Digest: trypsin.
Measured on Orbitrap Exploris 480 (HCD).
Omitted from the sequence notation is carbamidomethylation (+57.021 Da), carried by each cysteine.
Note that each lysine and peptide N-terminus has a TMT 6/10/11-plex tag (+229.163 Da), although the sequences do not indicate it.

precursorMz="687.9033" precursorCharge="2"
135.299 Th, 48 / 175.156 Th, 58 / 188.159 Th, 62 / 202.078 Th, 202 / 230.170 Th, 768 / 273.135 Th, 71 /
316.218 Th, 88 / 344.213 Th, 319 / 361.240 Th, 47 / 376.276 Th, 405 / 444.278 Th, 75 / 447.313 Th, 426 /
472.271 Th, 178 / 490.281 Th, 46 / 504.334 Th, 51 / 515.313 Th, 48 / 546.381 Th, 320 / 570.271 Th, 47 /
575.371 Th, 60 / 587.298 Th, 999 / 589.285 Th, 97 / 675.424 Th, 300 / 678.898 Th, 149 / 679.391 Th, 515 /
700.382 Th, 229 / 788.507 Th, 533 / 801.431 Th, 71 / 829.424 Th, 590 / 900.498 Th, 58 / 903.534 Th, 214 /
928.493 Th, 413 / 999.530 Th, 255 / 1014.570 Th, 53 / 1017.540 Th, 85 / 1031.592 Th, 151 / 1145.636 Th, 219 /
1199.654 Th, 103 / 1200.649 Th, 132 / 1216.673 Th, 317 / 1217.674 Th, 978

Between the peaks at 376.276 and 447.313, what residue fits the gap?
The spacing of 71.037 matches alanine (A), whose residue mass is 71.037.

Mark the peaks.
ion	m/z
y1	376.276
y2	447.313
y3	546.381
y4	675.424
y5	788.507
y7	1031.592
b1	344.213
b3	587.298
b4	700.382
b5	829.424
b6	928.493
b7	999.530
y7-NH3	1014.570
b3-NH3	570.271
a1	316.218
a5	801.431
a6	900.498
prec-H2O++	678.898
prec-NH3++	679.391
tag ion	230.170

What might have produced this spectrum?
NENLEVAK - 0.99

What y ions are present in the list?
y1, y2, y3, y4, y5 and y7.

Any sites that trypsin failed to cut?
There are none.

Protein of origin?
N-acetylmuramoyl-L-alanine amidase (EG352_16990, A0AAD1DXR2, Chryseobacterium indologenes), residues 117 to 124 (other genes whose proteins hold it: 1).